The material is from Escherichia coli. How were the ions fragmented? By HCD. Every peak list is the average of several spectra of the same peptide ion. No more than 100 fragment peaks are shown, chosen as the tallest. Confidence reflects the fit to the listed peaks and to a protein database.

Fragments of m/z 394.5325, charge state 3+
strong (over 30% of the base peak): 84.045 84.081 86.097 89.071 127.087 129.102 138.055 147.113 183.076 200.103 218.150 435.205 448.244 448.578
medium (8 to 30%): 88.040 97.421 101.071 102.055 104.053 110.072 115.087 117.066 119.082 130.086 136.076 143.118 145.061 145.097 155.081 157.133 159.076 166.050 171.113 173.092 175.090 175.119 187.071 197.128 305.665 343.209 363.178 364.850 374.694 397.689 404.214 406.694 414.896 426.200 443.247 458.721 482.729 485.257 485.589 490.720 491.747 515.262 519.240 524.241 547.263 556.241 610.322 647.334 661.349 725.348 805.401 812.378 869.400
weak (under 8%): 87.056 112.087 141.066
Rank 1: AQLGSN[Deamidated]STM[Oxidation]KK
Reliability: confident
Mods: deamidation on N6 and oxidation on M9
Calculated monoisotopic mass: 1180.5758 Da
Share of listed intensity explained: 47%
Protein's organism: Escherichia coli
Residues whose order the peaks leave open: A1-Q2, S7-K10
Matched peaks: 84.05 Imm-Q-NH3, 84.08 Imm-K-NH3, 86.10 Imm-L/I, 101.07 Imm-Q, 104.05 Imm-M, 129.10 y1-H2O, 130.09 y1-NH3, 147.11 y1, 183.08 b2-NH3, 200.10 b2, 305.67 y5²⁺, 363.18 y6²⁺, 374.69 y7-CH4SO²⁺, 397.69 y7-H2O²⁺, 406.69 y7²⁺, 426.20 y8-H2O²⁺, 435.21 y8²⁺, 491.75 y9²⁺, 547.26 y10-NH3²⁺, 610.32 y5, 661.35 y6-CH4SO, 725.35 y6, 805.40 y8-CH4SO, 812.38 y7, 869.40 y8